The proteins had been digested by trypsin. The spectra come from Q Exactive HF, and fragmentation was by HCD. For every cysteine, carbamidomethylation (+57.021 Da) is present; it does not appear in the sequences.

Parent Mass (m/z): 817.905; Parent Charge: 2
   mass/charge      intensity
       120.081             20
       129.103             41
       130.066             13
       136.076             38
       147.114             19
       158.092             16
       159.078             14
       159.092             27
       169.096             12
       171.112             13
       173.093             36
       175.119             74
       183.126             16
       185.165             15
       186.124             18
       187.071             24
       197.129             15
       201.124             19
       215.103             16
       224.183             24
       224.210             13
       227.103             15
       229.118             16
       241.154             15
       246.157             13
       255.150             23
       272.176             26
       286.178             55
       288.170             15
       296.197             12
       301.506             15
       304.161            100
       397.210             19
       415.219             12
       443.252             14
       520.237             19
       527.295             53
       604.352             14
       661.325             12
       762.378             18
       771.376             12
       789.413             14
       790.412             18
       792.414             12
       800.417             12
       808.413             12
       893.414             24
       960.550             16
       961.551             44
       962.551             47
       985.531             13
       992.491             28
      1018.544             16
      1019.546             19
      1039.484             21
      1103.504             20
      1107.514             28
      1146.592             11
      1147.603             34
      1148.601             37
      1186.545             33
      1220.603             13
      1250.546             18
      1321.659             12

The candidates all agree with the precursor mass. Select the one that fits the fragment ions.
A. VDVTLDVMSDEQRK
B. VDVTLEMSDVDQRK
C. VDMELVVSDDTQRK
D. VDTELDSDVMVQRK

Candidate A: VDVTLDVMSDEQRK. The counts of b and y ions that match are 10 for A, 7 for B, 4 for C and 2 for D.

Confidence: almost certain, 99%
Assigned peaks: y1 (147.114); y6 (762.378); y7 (893.414); y8 (992.491); y9 (1107.514); y10 (1220.603); y11 (1321.659); y11^2 (661.325); b2 (215.103); b4 (415.219); y1-18 (129.103); b4-18 (397.210); b11-18 (1186.545); a3 (286.178)